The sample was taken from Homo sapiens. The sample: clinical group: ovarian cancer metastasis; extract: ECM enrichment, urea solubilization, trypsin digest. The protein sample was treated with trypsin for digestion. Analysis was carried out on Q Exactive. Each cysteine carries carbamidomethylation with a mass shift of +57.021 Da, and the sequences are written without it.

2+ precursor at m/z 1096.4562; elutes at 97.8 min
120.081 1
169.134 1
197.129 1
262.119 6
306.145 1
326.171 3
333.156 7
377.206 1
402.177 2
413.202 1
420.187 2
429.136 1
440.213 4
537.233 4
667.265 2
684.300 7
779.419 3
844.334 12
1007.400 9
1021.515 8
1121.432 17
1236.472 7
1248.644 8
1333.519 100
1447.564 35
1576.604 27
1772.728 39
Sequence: (carb)-AFASPVENPDNYCFCTEK (80%)
Precursor neutral mass: 2190.898 Da
Annotation:
120.081 1 immonium F
169.134 1 int(PV-CO)
197.129 1 int(PV)
262.119 6 b2
306.145 1 int(FAS)
326.171 3 int(PVE)
333.156 7 b3
377.206 1 y3
402.177 2 b4-H2O
413.202 1 int(SPVE)
420.187 2 b4
429.136 1 unassigned
440.213 4 int(PVEN)
537.233 4 y4
667.265 2 y10^2+
684.300 7 y5
779.419 3 unassigned
844.334 12 y6
1007.400 9 y7
1021.515 8 unassigned
1121.432 17 y8
1236.472 7 y9
1248.644 8 unassigned
1333.519 100 y10
1447.564 35 y11
1576.604 27 y12
1772.728 39 y14